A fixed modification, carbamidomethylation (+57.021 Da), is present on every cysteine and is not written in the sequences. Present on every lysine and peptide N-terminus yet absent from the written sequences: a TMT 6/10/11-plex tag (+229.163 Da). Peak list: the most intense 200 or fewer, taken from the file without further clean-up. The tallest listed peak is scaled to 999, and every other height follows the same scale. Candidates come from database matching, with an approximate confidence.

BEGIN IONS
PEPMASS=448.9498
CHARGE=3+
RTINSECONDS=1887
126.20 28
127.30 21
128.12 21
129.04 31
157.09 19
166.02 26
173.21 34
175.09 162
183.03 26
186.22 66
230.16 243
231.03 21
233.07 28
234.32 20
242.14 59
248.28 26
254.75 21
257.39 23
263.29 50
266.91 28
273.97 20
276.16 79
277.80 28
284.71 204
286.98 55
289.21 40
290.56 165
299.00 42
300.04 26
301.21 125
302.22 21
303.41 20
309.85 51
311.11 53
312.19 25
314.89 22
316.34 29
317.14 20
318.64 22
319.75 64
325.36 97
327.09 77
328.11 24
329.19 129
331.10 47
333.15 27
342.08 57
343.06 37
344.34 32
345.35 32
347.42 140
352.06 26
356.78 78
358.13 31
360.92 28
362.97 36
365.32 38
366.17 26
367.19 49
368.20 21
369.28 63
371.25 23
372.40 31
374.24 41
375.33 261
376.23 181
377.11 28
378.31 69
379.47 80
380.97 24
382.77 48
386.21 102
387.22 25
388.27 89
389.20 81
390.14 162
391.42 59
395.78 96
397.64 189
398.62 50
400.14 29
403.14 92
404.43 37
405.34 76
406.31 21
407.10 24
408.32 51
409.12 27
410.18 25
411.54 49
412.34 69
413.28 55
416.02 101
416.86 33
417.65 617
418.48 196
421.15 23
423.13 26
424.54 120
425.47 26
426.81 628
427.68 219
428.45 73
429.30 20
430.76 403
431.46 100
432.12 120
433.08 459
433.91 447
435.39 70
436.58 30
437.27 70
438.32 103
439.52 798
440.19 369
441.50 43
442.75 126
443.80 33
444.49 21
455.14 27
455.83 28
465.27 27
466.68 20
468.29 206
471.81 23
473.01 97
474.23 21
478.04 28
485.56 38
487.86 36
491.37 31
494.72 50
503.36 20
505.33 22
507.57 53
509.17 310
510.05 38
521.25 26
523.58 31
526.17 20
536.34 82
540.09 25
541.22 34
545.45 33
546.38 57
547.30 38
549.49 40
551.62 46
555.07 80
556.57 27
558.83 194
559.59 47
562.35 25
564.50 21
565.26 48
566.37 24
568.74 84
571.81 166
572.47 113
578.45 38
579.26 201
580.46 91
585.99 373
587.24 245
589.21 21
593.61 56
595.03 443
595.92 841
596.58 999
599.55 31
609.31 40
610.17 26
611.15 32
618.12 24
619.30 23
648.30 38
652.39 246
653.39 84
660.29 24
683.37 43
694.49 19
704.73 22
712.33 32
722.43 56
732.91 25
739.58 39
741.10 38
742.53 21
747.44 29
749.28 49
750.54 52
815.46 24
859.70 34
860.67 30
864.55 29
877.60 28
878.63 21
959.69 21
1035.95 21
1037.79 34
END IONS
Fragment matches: 175.09 = y1 +R, 371.25 = y3 +PV, 468.29 = y4 +P, 652.39 = y6 +PS, 375.33 = y7++ +P, 432.12 = y8++ +L, 386.21 = b1 +R, 596.58 = b3 +PL, 347.42 = b4++ +P, 395.78 = b5++ +P, 877.60 = b6 +S, 439.52 = b6++, 536.34 = b8++ +PP, 585.99 = b9++ +V, 157.09 = y1-H2O, 387.22 = b1 isotope, 653.39 = y6 isotope, 878.63 = b6 isotope
Sequence: RPLPPSPPVR (0.99)
Monoisotopic mass: 1343.8240 Da; Mass error: +2.6 ppm; Intensity explained: 22%; Cleavages seen: 9 of 9; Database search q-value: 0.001; Protein match: Gamma-interferon-inducible lysosomal thiol reductase (Ifi30, Q9ESY9); Residues: 51-60; Termini: one end was not made by the enzyme

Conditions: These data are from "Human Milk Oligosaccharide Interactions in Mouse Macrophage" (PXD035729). Sample source (organism): Mus musculus. Peptides were generated by digestion with trypsin. Fragmentation was carried out by CID. Low-resolution MS/MS; allow 0.5 m/z on fragment masses.